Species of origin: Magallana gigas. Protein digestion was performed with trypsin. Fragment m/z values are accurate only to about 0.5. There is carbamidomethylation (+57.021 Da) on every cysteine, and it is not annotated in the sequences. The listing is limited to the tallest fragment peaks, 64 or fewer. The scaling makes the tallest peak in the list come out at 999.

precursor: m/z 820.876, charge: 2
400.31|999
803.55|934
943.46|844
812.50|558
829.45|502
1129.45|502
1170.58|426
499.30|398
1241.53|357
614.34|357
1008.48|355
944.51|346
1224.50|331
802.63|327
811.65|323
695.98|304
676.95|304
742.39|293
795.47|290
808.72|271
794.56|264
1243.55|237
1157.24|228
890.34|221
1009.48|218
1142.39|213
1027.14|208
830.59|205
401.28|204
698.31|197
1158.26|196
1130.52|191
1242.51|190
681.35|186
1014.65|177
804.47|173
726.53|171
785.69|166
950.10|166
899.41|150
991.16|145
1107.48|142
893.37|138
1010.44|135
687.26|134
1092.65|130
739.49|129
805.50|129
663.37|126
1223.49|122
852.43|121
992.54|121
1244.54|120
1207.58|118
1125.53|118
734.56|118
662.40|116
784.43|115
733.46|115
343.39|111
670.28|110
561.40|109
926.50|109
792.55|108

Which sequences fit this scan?
YSFNWNSQDVGPAR - 99%

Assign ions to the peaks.
400.31	y4
401.28	y4 13C
499.30	y5
614.34	y6
670.28	a5
681.35	b5-NH3
695.98	y12++
698.31	b5
739.49	y13++
742.39	y7
784.43	a6
811.65	precursor-H2O++
829.45	y8
830.59	y8 13C
899.41	b7
943.46	y9
944.51	y9 13C
1125.53	b9-NH3
1129.45	y10
1130.52	y10 13C
1142.39	b9
1223.49	b10-H2O
1224.50	b10-NH3
1241.53	b10
1242.51	b10 13C
1243.55	y11
1244.54	y11 13C

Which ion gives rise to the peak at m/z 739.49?
m/z 739.49 is due to y13++, that is, the last 13 residues (SFNWNSQDVGPAR), charge 2+.